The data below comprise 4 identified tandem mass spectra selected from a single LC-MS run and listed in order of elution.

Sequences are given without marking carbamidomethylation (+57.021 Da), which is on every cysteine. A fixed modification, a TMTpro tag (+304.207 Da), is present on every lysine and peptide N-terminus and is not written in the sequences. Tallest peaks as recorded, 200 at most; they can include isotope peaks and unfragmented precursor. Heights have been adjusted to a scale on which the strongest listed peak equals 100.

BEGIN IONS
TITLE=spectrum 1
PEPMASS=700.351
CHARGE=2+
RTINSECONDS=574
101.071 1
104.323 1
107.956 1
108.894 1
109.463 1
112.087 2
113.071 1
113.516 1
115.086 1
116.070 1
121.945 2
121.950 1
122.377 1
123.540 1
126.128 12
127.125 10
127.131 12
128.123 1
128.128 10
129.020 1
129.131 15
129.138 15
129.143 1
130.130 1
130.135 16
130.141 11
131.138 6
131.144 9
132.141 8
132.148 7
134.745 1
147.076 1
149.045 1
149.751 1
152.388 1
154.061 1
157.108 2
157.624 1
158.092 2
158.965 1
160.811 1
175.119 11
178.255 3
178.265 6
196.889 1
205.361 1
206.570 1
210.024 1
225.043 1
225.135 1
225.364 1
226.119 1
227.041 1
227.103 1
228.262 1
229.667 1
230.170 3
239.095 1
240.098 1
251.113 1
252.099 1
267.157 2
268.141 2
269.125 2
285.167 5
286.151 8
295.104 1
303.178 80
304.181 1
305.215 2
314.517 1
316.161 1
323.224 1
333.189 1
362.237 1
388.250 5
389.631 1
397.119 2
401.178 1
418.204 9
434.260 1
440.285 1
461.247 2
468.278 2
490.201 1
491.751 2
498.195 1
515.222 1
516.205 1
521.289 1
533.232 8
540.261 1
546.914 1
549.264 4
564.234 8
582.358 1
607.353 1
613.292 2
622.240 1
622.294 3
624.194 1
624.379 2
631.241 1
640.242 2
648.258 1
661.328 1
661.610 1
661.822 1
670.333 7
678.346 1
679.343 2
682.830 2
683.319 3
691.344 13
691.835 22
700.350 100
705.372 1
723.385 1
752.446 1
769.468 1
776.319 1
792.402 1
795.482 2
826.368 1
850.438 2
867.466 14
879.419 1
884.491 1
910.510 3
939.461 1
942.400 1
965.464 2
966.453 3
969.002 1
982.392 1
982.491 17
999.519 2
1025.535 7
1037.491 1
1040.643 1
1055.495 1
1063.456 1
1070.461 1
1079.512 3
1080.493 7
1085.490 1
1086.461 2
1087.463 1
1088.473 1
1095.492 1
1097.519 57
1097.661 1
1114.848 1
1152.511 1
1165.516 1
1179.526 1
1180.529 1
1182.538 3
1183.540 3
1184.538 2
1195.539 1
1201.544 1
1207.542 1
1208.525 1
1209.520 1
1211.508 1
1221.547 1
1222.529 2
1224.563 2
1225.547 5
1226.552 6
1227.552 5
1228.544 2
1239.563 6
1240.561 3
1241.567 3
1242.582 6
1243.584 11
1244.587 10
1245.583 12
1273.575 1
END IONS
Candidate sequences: {"YRQDDDQR": "secure, 99%"}
Ions assigned: y1 (175.119), y2 (303.178), y3 (418.204), y4 (533.232), y5 (648.258), y6 (776.319), b1 (468.278), b2 (624.379), b4 (867.466), b5 (982.491), b5^2 (491.751), b6 (1097.519), b6^2 (549.264), b7^2 (613.292), y1-H2O (157.108), y1-NH3 (158.092), y2-H2O (285.167), y2-NH3 (286.151), y3-NH3 (401.178), y4-H2O (515.222), y4-NH3 (516.205), b2-NH3 (607.353), b4-NH3 (850.438), b5-NH3 (965.464), b6-H2O (1079.512), b6-NH3 (1080.493), b6-H2O^2 (540.261), a1 (440.285), parent-H2O^2 (691.344), parent-NH3^2 (691.835), parent^2 (700.350), Imm-Q (101.071), Imm-R-NH3 (112.087), whole tag (305.215), tag reporter (126.128), tag reporter (127.125), tag reporter (127.131), tag reporter (128.123), tag reporter (128.128), tag reporter (129.131), tag reporter (129.138), tag reporter (129.143), tag reporter (130.130), tag reporter (130.135), tag reporter (130.141), tag reporter (131.138), tag reporter (131.144), tag reporter (132.141), tag reporter (132.148), y2 M+1 (304.181)

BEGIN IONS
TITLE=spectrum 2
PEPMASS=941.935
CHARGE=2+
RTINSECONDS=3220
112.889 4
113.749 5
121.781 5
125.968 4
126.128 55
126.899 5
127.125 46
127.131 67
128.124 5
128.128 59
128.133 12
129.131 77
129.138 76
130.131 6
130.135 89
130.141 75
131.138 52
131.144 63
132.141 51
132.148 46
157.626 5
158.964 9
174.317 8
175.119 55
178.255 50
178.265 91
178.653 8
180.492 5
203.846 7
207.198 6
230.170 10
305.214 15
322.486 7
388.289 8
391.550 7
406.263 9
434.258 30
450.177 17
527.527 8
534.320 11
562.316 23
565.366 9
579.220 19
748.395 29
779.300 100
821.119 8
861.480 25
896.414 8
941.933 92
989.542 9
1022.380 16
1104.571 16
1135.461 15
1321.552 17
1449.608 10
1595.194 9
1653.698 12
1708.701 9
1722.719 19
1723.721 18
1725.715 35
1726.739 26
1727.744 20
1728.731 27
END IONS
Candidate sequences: {"EQWIQDAEECDR": "secure, 99%"}
Ions assigned: y1 (175.119), y3 (450.177), y4 (579.220), y6 (779.300), y8 (1022.380), y9 (1135.461), y10 (1321.552), y11 (1449.608), b1 (434.258), b2 (562.316), b3 (748.395), b4 (861.480), b5 (989.542), b6 (1104.571), a1 (406.263), a2 (534.320), parent^2 (941.933), whole tag (305.214), tag reporter (126.128), tag reporter (127.125), tag reporter (127.131), tag reporter (128.124), tag reporter (128.128), tag reporter (128.133), tag reporter (129.131), tag reporter (129.138), tag reporter (130.131), tag reporter (130.135), tag reporter (130.141), tag reporter (131.138), tag reporter (131.144), tag reporter (132.141), tag reporter (132.148)

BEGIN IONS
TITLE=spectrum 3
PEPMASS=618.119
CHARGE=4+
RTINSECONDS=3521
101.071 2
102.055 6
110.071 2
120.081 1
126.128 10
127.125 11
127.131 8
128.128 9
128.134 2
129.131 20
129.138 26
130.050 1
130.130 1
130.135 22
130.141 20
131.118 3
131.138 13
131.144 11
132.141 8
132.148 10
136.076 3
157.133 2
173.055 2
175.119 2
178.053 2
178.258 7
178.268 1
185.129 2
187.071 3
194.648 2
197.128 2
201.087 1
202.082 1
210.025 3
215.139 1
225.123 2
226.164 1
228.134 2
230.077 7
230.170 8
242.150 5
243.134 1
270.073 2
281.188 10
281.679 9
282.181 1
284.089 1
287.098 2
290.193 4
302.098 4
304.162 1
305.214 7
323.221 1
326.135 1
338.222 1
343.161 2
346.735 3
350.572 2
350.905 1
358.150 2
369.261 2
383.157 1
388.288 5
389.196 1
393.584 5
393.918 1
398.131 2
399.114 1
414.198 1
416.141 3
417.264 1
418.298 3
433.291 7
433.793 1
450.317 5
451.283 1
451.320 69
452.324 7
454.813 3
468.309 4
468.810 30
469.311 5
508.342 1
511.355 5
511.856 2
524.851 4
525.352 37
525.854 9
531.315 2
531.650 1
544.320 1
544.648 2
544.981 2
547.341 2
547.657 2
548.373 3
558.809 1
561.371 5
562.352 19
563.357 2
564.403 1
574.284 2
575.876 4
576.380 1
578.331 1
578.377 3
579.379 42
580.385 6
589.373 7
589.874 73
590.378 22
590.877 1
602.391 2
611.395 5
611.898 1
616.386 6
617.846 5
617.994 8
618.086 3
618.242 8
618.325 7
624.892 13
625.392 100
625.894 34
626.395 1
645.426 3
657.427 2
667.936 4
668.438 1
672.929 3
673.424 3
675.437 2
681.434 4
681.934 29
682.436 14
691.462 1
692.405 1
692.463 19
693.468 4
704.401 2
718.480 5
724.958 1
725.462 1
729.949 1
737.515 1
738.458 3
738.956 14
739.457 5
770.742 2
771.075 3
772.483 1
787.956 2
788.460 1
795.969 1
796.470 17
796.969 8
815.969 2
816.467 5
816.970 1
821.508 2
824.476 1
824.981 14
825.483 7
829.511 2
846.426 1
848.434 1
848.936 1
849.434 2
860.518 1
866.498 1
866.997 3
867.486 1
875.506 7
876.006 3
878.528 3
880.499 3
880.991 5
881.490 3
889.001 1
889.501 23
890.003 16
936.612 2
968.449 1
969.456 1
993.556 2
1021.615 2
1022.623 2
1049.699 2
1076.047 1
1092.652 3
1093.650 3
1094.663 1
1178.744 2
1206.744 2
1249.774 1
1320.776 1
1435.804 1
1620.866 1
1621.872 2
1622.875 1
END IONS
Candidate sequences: {"KGAAIEALNDGELQK": "secure, 99%"}
Ions assigned: y1 (451.320), y1^2 (226.164), y2 (579.379), y2^2 (290.193), y3 (692.463), y3^2 (346.735), y4 (821.508), y5 (878.528), y6 (993.556), b1 (737.515), b1^2 (369.261), b3^2 (433.291), b4 (936.612), b4^2 (468.810), b5 (1049.699), b5^2 (525.352), b6 (1178.744), b6^2 (589.874), b7 (1249.774), b7^2 (625.392), b8^2 (681.934), b9^2 (738.956), b10^2 (796.470), b11^2 (824.981), b12^2 (889.501), y2-H2O (561.371), y2-NH3 (562.352), y2-NH3^2 (281.679), y3-NH3 (675.437), y3-NH3^2 (338.222), y5-H2O (860.518), b7-H2O^2 (616.386), b8-H2O^2 (672.929), b9-H2O^2 (729.949), b10-NH3^2 (787.956), b11-H2O^2 (815.969), b11-NH3^2 (816.467), b12-H2O^2 (880.499), b12-NH3^2 (880.991), int AI-CO (157.133), int DG (173.055), int AI (185.129), int GE (187.071), int EA (201.087), int ND-CO (202.082), int IE-CO (215.139), int IE-H2O (225.123), int LN (228.134), int ND (230.077), int LQ (242.150), int IE (243.134), int DGE-H2O (284.089), int NDG (287.098), int DGE (302.098), int LND (343.161), int ALND (414.198), int NDGE (416.141), Imm-Q (101.071), Imm-E (102.055), whole tag (305.214), tag reporter (126.128), tag reporter (127.125), tag reporter (127.131), tag reporter (128.128), tag reporter (128.134), tag reporter (129.131), tag reporter (129.138), tag reporter (130.130), tag reporter (130.135), tag reporter (130.141), tag reporter (131.138), tag reporter (131.144), tag reporter (132.141), tag reporter (132.148), y2-NH3^2 M+1 (282.181), b3^2 M+1 (433.793), y1 M+1 (452.324), b4^2 M+1 (469.311), b5^2 M+1 (525.854), y2-NH3 M+1 (563.357), y2 M+1 (580.385), b6^2 M+1 (590.378), b6^2 M+2 (590.877), b7^2 M+1 (625.894), b7^2 M+2 (626.395), b8^2 M+1 (682.436), y3 M+1 (693.468), b9^2 M+1 (739.457), b10-NH3^2 M+1 (788.460), b10^2 M+1 (796.969), b11-NH3^2 M+1 (816.970), b11^2 M+1 (825.483), b12-NH3^2 M+1 (881.490), b12^2 M+1 (890.003)

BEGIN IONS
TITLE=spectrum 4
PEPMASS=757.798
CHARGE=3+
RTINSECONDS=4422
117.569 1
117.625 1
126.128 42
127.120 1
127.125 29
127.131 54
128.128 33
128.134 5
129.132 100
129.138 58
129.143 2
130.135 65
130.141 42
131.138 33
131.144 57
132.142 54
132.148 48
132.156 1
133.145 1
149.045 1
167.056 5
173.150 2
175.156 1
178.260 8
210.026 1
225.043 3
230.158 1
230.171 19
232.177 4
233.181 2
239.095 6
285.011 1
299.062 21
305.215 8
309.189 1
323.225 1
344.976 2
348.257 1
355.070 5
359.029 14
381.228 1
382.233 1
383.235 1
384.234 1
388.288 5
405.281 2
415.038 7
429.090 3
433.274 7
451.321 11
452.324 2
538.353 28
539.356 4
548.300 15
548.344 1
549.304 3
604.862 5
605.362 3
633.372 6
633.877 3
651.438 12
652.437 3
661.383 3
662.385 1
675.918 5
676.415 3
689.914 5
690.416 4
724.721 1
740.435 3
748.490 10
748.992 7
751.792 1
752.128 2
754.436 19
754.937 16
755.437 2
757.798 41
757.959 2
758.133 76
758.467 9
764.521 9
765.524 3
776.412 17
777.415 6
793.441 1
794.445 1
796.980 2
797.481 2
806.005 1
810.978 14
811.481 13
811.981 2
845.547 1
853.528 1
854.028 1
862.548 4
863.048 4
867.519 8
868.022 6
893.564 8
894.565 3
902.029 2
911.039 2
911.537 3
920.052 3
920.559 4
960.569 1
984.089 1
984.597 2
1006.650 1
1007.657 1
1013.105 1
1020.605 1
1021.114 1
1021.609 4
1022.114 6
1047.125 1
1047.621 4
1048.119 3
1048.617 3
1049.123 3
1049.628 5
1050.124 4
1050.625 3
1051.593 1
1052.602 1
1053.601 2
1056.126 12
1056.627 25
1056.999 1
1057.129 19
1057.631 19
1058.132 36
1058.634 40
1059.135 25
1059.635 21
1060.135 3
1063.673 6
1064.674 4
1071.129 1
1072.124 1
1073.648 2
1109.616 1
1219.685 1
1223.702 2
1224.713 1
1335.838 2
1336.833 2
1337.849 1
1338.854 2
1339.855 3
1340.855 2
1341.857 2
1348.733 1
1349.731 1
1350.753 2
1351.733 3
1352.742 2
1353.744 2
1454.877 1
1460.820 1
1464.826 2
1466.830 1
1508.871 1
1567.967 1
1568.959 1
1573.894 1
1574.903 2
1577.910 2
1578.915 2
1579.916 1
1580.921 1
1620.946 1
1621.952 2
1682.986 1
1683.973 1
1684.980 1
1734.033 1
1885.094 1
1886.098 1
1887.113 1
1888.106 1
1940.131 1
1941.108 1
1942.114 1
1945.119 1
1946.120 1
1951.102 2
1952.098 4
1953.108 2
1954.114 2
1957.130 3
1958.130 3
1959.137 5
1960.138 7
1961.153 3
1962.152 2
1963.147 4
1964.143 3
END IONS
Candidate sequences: {"QDLDKGLELISK": "secure, 99%"}
Ions assigned: y1 (451.321), y2 (538.353), y3 (651.438), y4 (764.521), y5 (893.564), y6 (1006.650), y7 (1063.673), y8^2 (748.490), y9^2 (806.005), y10^2 (862.548), y11^2 (920.052), b1 (433.274), b2 (548.300), b3 (661.383), b4 (776.412), b5^2 (604.862), b6^2 (633.372), b7^2 (689.914), b8^2 (754.436), b9 (1620.946), b9^2 (810.978), b10 (1734.033), b10^2 (867.519), b11^2 (911.039), b11-H2O^2 (902.029), a1 (405.281), parent-H2O^3 (751.792), parent-NH3^3 (752.128), parent^3 (757.798), int DKG (605.362), whole tag (305.215), tag reporter (126.128), tag reporter (127.120), tag reporter (127.125), tag reporter (127.131), tag reporter (128.128), tag reporter (128.134), tag reporter (129.132), tag reporter (129.138), tag reporter (129.143), tag reporter (130.135), tag reporter (130.141), tag reporter (131.138), tag reporter (131.144), tag reporter (132.142), tag reporter (132.148), tag reporter (133.145), y1 M+1 (452.324), y2 M+1 (539.356), b2 M+1 (549.304), b6^2 M+1 (633.877), y3 M+1 (652.437), b3 M+1 (662.385), b7^2 M+1 (690.416), y8^2 M+1 (748.992), b8^2 M+1 (754.937), b8^2 M+2 (755.437), parent^3 M+1 (758.133), parent^3 M+2 (758.467), y4 M+1 (765.524), b4 M+1 (777.415), b9^2 M+1 (811.481), b9^2 M+2 (811.981), y10^2 M+1 (863.048), b10^2 M+1 (868.022), y5 M+1 (894.565), b11^2 M+1 (911.537), y11^2 M+1 (920.559), y6 M+1 (1007.657), y7 M+1 (1064.674), b9 M+1 (1621.952)

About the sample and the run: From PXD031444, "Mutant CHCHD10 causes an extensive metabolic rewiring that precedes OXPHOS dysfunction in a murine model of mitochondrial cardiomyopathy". Species of origin: Mus musculus. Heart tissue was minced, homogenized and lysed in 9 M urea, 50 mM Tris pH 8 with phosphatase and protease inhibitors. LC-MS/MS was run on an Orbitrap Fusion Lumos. The sample: material: heart. Protease for the digest: trypsin. Instrument = Orbitrap Fusion Lumos; fragmentation = HCD.